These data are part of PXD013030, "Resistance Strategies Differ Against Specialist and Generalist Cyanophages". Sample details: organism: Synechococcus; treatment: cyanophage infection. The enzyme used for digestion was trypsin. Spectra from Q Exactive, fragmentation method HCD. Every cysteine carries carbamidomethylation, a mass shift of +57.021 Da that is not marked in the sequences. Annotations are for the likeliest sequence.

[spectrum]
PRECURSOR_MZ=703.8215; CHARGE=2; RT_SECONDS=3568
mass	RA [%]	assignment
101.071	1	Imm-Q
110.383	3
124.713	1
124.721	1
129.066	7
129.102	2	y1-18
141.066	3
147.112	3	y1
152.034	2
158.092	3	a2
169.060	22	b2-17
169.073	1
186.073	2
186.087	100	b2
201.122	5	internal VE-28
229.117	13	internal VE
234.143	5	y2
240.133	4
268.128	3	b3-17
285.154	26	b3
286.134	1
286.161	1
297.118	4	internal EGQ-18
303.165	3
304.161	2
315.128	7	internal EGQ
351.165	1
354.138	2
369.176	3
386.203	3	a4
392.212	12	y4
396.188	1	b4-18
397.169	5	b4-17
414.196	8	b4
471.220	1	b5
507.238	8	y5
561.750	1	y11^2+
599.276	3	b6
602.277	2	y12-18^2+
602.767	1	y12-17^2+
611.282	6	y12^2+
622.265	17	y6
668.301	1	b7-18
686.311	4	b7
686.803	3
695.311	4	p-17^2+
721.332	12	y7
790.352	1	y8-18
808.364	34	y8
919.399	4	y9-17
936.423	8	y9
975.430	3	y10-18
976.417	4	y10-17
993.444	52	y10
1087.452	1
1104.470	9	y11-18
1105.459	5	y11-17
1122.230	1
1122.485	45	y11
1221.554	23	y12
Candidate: GQVEGQSVDDGTSK - 99%
Chemical formula: C55H91N17O26; Precursor mass error: -2.6 ppm; Share of listed intensity explained: 92%; Backbone bonds with an ion: 11 of 13